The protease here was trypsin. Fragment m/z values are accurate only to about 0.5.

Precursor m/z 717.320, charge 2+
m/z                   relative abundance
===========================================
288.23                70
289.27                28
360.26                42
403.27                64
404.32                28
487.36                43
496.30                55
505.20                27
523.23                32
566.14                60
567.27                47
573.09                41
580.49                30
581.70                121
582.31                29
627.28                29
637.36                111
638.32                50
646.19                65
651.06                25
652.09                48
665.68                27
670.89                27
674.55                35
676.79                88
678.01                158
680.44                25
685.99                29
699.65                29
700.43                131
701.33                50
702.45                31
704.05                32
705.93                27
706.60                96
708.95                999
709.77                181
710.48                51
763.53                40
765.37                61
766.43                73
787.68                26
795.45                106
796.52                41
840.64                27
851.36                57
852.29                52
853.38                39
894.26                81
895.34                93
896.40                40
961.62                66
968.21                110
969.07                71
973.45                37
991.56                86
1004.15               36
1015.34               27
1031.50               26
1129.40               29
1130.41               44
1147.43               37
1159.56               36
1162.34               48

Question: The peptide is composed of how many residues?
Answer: Peptide length = 11 residues.

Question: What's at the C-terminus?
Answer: Arginine, i.e. R.

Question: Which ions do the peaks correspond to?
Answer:
y_5	637.36
y_7	894.26
y_2	288.23
y_3	403.27
y_6	765.37
b_7-NH3	851.36
y_5+i	638.32
b_3-NH3	360.26
b_4-NH3	523.23
b_9-NH3	1129.40
b_8	1031.50

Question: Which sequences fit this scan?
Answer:
  QM(ox)TYEQAYDIR, probability 99%

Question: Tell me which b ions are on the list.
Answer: b8.

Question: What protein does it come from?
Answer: Threonine synthase-like 1 (CGI_10009616, K1PRV2), residues 345 to 355; it is shared, with other genes numbering 4.

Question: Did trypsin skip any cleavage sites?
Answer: None were missed.